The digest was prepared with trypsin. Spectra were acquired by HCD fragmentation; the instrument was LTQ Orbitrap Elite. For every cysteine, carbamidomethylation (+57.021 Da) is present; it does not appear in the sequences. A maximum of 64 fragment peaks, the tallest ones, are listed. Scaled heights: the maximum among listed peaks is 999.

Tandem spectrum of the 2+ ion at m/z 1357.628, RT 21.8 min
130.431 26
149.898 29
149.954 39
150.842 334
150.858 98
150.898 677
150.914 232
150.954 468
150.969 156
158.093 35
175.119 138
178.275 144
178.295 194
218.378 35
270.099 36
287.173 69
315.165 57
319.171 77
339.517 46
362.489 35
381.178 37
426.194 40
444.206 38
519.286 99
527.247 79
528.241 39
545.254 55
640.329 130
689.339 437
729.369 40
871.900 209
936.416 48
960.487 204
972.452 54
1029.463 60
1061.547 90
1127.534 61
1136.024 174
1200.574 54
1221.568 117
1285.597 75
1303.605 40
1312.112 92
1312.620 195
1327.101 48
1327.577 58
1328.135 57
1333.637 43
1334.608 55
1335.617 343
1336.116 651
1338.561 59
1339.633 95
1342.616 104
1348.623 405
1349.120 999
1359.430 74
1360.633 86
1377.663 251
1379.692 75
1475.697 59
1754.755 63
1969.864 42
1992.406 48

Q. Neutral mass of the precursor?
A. It is 2713.241 Da, since (m/z − 1.00728) × 2 gives that value.

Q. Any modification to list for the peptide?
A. No.

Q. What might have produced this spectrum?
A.
- SGGIETIANEYSDRCTPACISLGSR, probability 99%

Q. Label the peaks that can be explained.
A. 158.093 [y1-NH3]; 175.119 [y1]; 287.173 [a4]; 315.165 [b4]; 319.171 [y3]; 426.194 [b5-H2O]; 444.206 [b5]; 519.286 [y5]; 527.247 [b6-H2O]; 545.254 [b6]; 640.329 [b7-H2O]; 689.339 [y12++]; 729.369 [b8]; 871.900 [y15++]; 936.416 [y16++]; 960.487 [y9]; 972.452 [b10]; 1061.547 [y10]; 1136.024 [y20++]; 1221.568 [y11]; 1285.597 [y23++]; 1348.623 [precursor-H2O++]; 1349.120 [precursor-NH3++]; 1360.633 [y12-NH3]; 1377.663 [y12]; 1754.755 [b16]

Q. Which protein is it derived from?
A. Heat shock 70 kDa protein 4L (Hspa4l, P48722), residues 20 to 44.

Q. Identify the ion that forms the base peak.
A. Identity of m/z 1349.120: precursor-NH3++ - the whole peptide after loss of ammonia.

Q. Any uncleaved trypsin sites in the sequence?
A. missed=1; after R14.